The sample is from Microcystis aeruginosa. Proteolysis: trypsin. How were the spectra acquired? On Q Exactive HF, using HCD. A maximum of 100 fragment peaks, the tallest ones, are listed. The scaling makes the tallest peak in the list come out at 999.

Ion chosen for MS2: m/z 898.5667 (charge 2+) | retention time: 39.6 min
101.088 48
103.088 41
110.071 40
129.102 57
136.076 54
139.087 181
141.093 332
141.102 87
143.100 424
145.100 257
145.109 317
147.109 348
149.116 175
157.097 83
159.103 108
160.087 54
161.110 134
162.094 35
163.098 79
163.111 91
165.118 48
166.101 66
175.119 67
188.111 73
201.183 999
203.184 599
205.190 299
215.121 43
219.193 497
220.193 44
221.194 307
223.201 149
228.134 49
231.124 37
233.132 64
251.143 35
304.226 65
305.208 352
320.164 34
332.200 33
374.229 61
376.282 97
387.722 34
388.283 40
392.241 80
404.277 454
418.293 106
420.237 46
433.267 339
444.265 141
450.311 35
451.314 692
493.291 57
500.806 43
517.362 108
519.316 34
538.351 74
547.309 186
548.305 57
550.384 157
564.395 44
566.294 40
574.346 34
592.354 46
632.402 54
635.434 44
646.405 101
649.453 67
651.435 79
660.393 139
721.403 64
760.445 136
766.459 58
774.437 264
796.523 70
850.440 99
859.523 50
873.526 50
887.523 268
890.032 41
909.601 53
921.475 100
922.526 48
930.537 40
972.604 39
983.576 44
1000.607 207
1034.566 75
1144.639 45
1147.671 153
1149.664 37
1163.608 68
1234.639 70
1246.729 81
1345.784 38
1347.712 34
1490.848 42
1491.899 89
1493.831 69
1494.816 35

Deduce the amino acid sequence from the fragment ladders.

The neutral mass is 1795.119 Da for the 2+ precursor at m/z 898.5667.

y ions read from the C-terminal end; the starting point is water plus a proton (19.018):
y1 451.314: +432.296 = K(+304.21)
y2 550.384: +99.070 = V
y3 649.453: +99.069 = V
y4 796.523: +147.070 = F
y5 909.601: +113.078 = L/I
MH+ - last y ion: 886.53 = a gap (residues unknown)

b ions, from the N-terminus, starting at a proton (1.007):
b1 433.267: +432.260 = Q with the terminal +304.21
b2 547.309: +114.042 = N
b3 660.393: +113.084 = L/I
b4 774.437: +114.044 = N
b5 887.523: +113.086 = L/I
b6 1000.607: +113.084 = L/I
b7 1147.671: +147.064 = F
b8 1246.729: +99.058 = V
b9 1345.784: +99.055 = V
Last b ion to whole peptide (MH+, less water): 432.33 = K(+304.21)

This spectrum was matched to (itraq8)-QNLNLLFVVK(itraq8), which has a computed mass of 1795.118 Da. The ladders do not distinguish L from I.

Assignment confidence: 0.99
Fragment matches: intact tag (305.208); b(1) (433.267); y(1) (451.314); a(2) (519.316); b(2) (547.309); y(2) (550.384); a(3) (632.402); y(3) (649.453); b(3) (660.393); b(4) (774.437); y(4) (796.523); a(5) (859.523); b(5) (887.523); prec-NH3++ (890.032); y(5) (909.601); a(6) (972.604); b(6)-NH3 (983.576); b(6) (1000.607); b(7) (1147.671); b(8) (1246.729); b(9) (1345.784)